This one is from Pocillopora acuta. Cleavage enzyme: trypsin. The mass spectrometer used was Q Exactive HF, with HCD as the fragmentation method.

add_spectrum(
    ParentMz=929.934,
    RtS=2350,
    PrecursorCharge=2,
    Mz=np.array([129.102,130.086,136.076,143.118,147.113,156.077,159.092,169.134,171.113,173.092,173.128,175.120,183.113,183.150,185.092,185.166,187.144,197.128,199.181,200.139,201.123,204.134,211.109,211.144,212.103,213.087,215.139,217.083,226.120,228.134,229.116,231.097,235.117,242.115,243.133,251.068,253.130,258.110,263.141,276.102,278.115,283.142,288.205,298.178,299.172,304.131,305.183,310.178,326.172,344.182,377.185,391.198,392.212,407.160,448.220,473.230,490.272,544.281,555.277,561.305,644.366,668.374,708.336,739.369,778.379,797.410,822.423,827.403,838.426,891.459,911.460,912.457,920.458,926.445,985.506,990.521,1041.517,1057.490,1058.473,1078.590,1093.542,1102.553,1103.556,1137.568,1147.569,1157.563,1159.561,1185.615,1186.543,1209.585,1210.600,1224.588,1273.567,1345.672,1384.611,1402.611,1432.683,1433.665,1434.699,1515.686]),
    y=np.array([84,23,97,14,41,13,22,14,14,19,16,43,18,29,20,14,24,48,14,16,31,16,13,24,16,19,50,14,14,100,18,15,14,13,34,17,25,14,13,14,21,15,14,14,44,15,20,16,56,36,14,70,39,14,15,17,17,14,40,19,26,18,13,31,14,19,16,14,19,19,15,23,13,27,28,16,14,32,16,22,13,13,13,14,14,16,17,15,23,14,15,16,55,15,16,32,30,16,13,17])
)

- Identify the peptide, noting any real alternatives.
  - LTELESEMEEIYSTGK (prob. 99%)

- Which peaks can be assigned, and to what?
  {"136.076": "imm Y", "129.102": "y1-H2O", "326.172": "b3-H2O", "1273.567": "y11", "215.139": "b2", "197.128": "b2-H2O", "147.113": "y1", "555.277": "y5", "392.212": "y4", "344.182": "b3", "1402.611": "y12", "1057.490": "y9", "926.445": "y8", "187.144": "a2", "130.086": "y1-NH3", "1186.543": "y10", "305.183": "y3", "797.410": "y7", "668.374": "y6", "1515.686": "y13", "204.134": "y2", "1384.611": "y12-H2O"}

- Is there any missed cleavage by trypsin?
  No missed cleavages.

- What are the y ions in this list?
  y1, y2, y3, y4, y5, y6, y7, y8, y9, y10, y11, y12 and y13.

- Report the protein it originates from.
  Angiotensin-converting enzyme (pdam_00018135, A0A3M6TY47, Pocillopora damicornis), residues 121 to 136; number of other genes with the same peptide: 1.

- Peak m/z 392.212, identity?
  mz=392.212; ion=y4; description=the last 4 residues (STGK), charge 1+